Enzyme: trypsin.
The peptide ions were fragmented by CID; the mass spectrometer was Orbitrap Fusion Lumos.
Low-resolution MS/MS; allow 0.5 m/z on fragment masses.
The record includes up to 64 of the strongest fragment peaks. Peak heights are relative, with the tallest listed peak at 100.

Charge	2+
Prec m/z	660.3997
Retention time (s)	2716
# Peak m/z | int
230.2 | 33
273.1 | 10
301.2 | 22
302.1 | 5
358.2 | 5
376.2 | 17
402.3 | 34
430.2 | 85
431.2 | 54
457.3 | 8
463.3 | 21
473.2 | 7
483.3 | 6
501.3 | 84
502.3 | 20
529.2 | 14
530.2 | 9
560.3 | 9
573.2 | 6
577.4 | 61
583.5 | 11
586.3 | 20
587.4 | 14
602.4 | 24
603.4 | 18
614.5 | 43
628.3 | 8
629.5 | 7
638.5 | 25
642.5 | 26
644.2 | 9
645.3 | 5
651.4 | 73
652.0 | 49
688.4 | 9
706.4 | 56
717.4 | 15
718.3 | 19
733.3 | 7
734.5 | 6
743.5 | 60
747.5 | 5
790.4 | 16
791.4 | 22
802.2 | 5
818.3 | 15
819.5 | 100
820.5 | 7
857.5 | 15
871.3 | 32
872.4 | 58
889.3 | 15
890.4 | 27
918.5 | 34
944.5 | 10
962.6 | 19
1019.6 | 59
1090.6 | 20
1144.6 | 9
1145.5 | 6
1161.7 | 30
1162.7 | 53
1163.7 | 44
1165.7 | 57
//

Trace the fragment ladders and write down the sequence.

A precursor at m/z 660.3997 with charge 2+ means a neutral mass of 1318.785 Da.

Beginning at water plus a proton (19.018), read the y ions from the C-terminus:
y1 376.2: +357.2 = K(+229.16)
y2 463.3: +87.1 = S
y3 577.4: +114.1 = N
y4 706.4: +129.0 = E
y5 819.5: +113.1 = L/I
y6 918.5: +99.0 = V
y7 1019.6: +101.1 = T
Going from the last y ion to the whole peptide (MH+): 300.2 = A with the terminal +229.16

b ions read from the N-terminal end; the starting point is a proton (1.007):
b1 301.2: +300.2 = A with the terminal +229.16
b2 402.3: +101.1 = T
b3 501.3: +99.0 = V
b4 614.5: +113.2 = L/I
b5 743.5: +129.0 = E
b6 857.5: +114.0 = N
b7 944.5: +87.0 = S
Last b ion to MH+ minus water: 357.3 = K(+229.16)

Match: [TMT6plex]-ATVLENSK[TMT6plex], calculated mass 1318.786 Da. These steps cannot tell L from I.

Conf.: 0.99
Identified fragments: 819.5 -> y5, 501.3 -> b3, 651.4 -> parent-H2O 2+, 577.4 -> y3, 743.5 -> b5, 1019.6 -> y7, 706.4 -> y4, 614.5 -> b4, 918.5 -> y6, 402.3 -> b2, 301.2 -> b1, 463.3 -> y2, 502.3 -> b3 isotope, 376.2 -> y1, 857.5 -> b6, 944.5 -> b7, 273.1 -> a1, 560.3 -> y3-NH3, 688.4 -> y4-H2O, 820.5 -> y5 isotope, 473.2 -> a3, 483.3 -> b3-H2O, 358.2 -> y1-H2O